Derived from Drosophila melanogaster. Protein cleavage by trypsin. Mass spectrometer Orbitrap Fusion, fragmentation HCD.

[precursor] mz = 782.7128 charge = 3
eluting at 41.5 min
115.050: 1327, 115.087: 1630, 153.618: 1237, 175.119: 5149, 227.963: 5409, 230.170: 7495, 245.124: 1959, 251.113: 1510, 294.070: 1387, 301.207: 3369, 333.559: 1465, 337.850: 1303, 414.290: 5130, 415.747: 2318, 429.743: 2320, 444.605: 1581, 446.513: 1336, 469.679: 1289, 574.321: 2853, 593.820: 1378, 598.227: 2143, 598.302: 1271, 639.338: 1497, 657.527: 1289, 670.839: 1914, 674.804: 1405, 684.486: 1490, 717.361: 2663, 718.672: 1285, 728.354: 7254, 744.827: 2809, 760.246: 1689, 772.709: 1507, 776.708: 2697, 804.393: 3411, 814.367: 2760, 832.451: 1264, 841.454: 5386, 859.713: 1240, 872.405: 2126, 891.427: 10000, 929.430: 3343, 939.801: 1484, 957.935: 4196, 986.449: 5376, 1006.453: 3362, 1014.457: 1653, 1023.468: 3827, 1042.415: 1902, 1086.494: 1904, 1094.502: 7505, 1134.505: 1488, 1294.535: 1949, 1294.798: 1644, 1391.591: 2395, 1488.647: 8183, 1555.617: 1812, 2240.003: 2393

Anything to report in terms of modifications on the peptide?
Yes, the following: a TMT 6/10/11-plex tag on the N-terminus, carbamidomethylation on C3 and carbamidomethylation on C8.

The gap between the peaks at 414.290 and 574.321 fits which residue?
For a gap of 160.031, the match is cysteine (C) with carbamidomethylation, with residue mass 160.031.

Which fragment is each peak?
y11: 891.427
y16: 1488.647
tag ion: 230.170
b10^2+: 728.354
b5-17: 841.454
b18^2+: 986.449
y1: 175.119
b2: 414.290
b17^2+: 957.935
y20^2+: 1023.468
y10: 804.393
b1: 301.207
y12: 1006.453
b16^2+: 929.430
b3: 574.321
y16^2+: 744.827
y17-17^2+: 814.367
precursor-18^3+: 776.708
y9: 717.361
y15: 1391.591
b5^2+: 429.743
int PPC[+57.0215]QD: 598.227
b14^2+: 872.405
y2-17: 245.124
y14: 1294.535
b9^2+: 670.839
y20-18^2+: 1014.457
y13: 1134.505
int GG: 115.050
b8-17^2+: 598.302

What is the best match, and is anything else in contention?
1. [+229.1629]-ALC[+57.0215]QRPPC[+57.0215]QDSSGGGGGGLSR, probability 0.99

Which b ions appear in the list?
b1, b2, b3, b5, b9, b10, b14, b16, b17 and b18.